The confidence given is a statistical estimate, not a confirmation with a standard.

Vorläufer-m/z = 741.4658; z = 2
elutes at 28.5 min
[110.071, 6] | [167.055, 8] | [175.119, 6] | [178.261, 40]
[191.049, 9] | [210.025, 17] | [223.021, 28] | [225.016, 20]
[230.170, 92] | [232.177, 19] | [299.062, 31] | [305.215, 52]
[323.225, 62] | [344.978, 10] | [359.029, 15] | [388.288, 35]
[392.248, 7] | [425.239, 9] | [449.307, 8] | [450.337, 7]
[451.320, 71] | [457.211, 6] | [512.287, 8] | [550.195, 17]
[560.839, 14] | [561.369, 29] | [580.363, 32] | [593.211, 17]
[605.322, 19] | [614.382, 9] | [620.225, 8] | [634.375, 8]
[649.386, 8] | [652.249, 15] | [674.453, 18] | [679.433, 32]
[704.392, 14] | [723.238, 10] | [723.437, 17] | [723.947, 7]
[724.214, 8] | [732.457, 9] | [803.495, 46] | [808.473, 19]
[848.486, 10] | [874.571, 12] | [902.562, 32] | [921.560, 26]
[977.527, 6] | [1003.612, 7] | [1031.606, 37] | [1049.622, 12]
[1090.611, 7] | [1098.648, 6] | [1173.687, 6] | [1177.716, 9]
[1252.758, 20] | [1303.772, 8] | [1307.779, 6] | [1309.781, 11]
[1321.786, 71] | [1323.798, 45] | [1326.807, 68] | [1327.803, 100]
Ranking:
- K[TMTpro]QLEVEK[TMTpro] [0.85]
- something else [0.15]
Mods: a TMTpro tag on K1 and a TMTpro tag on K7 | Calculated mass: 1480.9110 Da | Share of listed intensity explained: 31% | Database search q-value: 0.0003 | From protein: Myosin-6 (Myh6, Q02566) | Residues: 1533-1539 | Observed mass: 1480.917 Da | Residues the ladder does not order: none
Assignments: 305.215: whole tag, 451.320: y1, 561.369: b2, 580.363: y2, 674.453: b3, 679.433: y3, 732.457: precursor-18^2, 803.495: b4, 808.473: y4, 874.571: a5, 902.562: b5, 921.560: y5, 1003.612: a6, 1031.606: b6, 1049.622: y6

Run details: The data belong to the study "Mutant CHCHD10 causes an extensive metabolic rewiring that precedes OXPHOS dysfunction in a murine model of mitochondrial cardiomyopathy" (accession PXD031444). The sample material stems from Mus musculus. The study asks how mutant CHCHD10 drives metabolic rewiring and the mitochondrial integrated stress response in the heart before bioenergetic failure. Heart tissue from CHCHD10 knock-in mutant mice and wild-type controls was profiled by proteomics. Digestion of the proteins employed trypsin. Acquisition: HCD on Orbitrap Fusion Lumos.